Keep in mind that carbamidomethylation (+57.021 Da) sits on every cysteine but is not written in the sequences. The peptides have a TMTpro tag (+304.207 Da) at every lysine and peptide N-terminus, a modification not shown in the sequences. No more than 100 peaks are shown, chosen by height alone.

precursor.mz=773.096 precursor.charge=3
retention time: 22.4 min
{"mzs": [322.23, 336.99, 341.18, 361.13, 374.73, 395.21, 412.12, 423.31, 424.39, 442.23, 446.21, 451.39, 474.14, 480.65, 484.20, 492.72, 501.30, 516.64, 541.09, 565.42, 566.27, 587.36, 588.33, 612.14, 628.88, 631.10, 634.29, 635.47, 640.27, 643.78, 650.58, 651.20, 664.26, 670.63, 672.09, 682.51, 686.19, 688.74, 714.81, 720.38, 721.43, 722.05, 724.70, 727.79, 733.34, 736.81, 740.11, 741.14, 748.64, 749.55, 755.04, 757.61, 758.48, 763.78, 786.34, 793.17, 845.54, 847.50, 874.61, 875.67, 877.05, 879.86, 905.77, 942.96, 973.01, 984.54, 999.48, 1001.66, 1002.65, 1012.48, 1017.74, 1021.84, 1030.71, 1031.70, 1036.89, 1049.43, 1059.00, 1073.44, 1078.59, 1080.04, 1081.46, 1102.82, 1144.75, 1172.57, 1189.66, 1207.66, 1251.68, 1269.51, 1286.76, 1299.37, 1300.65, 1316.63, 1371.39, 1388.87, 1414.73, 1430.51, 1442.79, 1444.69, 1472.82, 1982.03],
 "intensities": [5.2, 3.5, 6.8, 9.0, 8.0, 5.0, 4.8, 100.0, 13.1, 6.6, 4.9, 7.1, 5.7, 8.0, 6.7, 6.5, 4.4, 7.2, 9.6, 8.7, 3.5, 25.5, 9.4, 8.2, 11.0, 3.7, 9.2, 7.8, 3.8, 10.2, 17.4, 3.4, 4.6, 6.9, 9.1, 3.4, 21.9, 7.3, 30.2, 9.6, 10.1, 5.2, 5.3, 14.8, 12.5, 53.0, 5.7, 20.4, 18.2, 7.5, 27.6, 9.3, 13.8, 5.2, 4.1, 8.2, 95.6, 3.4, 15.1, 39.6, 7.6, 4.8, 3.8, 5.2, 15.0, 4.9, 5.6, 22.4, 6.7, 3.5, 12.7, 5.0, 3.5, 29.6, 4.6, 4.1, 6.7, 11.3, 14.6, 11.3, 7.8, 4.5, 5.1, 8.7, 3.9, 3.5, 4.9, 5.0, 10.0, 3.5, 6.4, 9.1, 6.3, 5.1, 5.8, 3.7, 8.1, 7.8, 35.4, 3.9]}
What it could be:
- RQSNVAAPGDATPPAEK (high, 99%)
PTMs: only the fixed ones
Matched intensity: 37%
Cleavages seen: 7 of 16
Species: Homo sapiens
Order not fixed by the main ion series: R1-V5, G9-D10, A11-T12, P14-E16
Fragment annotation: 423.31 y5++, 451.39 y1, 516.64 b7++, 643.78 y10++, 714.81 y12++, 736.81 b12++, 748.64 y4, 749.55 y4 iso1, 845.54 y5, 1017.74 y7, 1031.70 b7, 1189.66 y9, 1286.76 y10, 1300.65 b10, 1472.82 b12

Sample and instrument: Sample source (organism): Homo sapiens. The sample: strain: HEK293T; material: cell lysate, soluble fraction after heating; treatment: thermal gradient 42-62 °C (PISA); fraction: 2. The enzyme used for digestion was trypsin. Instrument: Orbitrap Eclipse (fragmentation by CID). Fragment tolerance: 0.5 m/z.